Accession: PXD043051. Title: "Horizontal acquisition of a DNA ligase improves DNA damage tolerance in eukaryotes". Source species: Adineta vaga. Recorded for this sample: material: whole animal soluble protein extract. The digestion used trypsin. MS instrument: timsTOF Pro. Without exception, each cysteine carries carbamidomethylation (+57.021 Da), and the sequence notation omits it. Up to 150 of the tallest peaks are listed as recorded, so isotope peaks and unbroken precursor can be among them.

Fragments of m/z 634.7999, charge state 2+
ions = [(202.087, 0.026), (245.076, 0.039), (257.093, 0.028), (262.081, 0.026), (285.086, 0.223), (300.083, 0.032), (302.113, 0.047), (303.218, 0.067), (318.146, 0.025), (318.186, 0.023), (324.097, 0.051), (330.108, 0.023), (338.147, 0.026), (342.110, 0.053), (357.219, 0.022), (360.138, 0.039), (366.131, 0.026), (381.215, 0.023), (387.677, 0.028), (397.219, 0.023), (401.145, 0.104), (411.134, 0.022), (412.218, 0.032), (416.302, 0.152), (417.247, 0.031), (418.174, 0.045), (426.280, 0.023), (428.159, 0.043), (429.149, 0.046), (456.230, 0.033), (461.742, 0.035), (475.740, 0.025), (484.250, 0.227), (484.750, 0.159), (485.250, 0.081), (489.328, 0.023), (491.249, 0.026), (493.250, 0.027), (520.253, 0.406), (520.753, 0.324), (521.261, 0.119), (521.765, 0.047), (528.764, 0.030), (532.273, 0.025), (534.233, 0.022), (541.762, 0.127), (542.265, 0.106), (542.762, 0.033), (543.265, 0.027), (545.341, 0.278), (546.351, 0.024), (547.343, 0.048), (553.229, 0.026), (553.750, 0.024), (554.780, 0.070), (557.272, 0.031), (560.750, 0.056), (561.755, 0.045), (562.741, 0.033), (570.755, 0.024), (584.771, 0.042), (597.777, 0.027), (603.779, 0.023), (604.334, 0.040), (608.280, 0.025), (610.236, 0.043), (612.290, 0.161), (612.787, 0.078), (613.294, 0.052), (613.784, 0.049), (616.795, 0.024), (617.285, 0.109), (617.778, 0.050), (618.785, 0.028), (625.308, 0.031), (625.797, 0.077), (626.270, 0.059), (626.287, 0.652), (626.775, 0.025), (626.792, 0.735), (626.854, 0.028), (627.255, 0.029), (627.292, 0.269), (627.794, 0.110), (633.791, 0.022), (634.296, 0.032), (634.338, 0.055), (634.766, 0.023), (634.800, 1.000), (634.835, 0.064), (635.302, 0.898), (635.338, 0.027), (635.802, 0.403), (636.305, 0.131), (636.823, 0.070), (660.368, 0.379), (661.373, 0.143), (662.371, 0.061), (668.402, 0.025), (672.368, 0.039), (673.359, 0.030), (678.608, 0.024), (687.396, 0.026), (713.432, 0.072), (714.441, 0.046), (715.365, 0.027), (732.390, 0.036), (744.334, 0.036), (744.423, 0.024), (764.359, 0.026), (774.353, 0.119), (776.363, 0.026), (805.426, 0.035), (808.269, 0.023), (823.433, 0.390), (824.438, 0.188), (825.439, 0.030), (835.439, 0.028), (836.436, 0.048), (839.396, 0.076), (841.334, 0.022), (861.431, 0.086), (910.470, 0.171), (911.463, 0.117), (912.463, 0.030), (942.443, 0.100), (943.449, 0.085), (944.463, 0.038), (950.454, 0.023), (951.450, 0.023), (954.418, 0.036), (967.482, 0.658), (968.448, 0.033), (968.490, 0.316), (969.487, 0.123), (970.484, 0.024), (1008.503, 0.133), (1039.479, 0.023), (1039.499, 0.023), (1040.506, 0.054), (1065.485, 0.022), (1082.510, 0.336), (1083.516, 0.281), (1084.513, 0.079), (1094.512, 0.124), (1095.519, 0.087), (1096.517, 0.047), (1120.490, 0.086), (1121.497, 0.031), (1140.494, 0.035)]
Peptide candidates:
1. WDGSYDEIRK	high, 99%
Monoisotopic mass: 1267.5833 Da; Error: +1.5 ppm; Matched intensity: 62%; Stretches of unproven order: R9-K10
Interpreted peaks: [(245.076, "internal DE"), (302.113, "b2"), (303.218, "y2"), (366.131, "internal SYD"), (412.218, "y6^2"), (416.302, "y3"), (428.159, "b4-H2O"), (475.740, "y8-NH3^2"), (484.250, "y8^2"), (484.750, "y8^2+i"), (485.250, "y8^2+2i"), (541.762, "y9^2"), (542.265, "y9^2+i"), (542.762, "y9^2+2i"), (543.265, "y9^2+3i"), (545.341, "y4"), (553.229, "b9-NH3^2"), (625.797, "precursor-H2O^2"), (626.287, "precursor-NH3^2"), (626.792, "precursor-NH3^2+i"), (627.292, "precursor-NH3^2+2i"), (627.794, "precursor-NH3^2+3i"), (634.800, "precursor^2"), (635.302, "precursor^2+i"), (635.802, "precursor^2+2i"), (636.305, "precursor^2+3i"), (660.368, "y5"), (661.373, "y5+i"), (662.371, "y5+2i"), (805.426, "y6-H2O"), (823.433, "y6"), (824.438, "y6+i"), (825.439, "y6+2i"), (910.470, "y7"), (950.454, "y8-NH3"), (951.450, "y8-NH3+i"), (967.482, "y8"), (968.490, "y8+i"), (969.487, "y8+2i"), (970.484, "y8+3i"), (1065.485, "y9-NH3"), (1082.510, "y9"), (1083.516, "y9+i"), (1084.513, "y9+2i")]